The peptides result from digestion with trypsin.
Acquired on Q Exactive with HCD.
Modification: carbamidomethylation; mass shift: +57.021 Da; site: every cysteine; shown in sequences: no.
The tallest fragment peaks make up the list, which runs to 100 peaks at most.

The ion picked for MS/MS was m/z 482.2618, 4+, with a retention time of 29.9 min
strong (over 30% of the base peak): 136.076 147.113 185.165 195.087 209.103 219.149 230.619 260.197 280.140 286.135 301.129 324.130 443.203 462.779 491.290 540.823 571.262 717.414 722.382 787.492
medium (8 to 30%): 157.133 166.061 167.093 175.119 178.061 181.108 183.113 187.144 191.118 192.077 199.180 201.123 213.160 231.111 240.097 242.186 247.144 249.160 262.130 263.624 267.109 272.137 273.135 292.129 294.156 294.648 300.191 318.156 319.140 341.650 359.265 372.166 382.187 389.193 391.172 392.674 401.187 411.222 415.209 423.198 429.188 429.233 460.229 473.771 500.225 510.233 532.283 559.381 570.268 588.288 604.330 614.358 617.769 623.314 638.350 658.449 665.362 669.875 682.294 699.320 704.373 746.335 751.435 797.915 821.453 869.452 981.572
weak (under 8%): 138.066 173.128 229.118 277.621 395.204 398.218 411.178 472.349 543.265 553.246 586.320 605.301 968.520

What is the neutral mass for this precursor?
Subtract 1.00728 from the m/z and multiply the result by 4: 1925.018 Da.

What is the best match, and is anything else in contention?
AAHYQQFVGHEVSLVLK (prob. 98%)

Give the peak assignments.
136.076 (Imm-Y), 147.113 (y1), 167.093 (internal GH-CO), 173.128 (internal SL-CO), 181.108 (internal AH-CO), 183.113 (internal SL-H2O), 185.165 (internal LV-CO), 195.087 (internal GH), 201.123 (internal SL), 209.103 (internal AH), 213.160 (internal LV), 219.149 (internal FV-CO), 229.118 (internal EV), 242.186 (y2-H2O), 247.144 (internal FV), 260.197 (y2), 262.130 (b3-H2O), 267.109 (internal HE), 273.135 (internal HY-CO), 277.621 (b5-NH3^2), 280.140 (b3), 286.135 (b5^2), 292.129 (internal YQ), 294.156 (internal VGH), 300.191 (internal VSL), 301.129 (internal HY), 324.130 (internal GHE), 341.650 (b6-NH3^2), 359.265 (y3), 372.166 (internal AHY), 415.209 (a4), 423.198 (internal VGHE), 429.188 (internal HYQ), 429.233 (internal EVSL), 443.203 (b4), 462.779 (y8^2), 472.349 (y4), 491.290 (y9^2), 500.225 (internal AHYQ), 540.823 (y10^2), 543.265 (a5), 553.246 (b5-H2O), 559.381 (y5), 570.268 (b10^2), 571.262 (b5), 614.358 (y11^2), 658.449 (y6), 669.875 (y12-NH3^2), 682.294 (b6-NH3), 699.320 (b6), 787.492 (y7), 981.572 (y9)

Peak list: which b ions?
b3, b4, b5, b6 and b10.

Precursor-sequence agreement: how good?
From the calculated m/z, 482.2613, an error of +1.1 ppm follows.

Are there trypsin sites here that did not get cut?
No.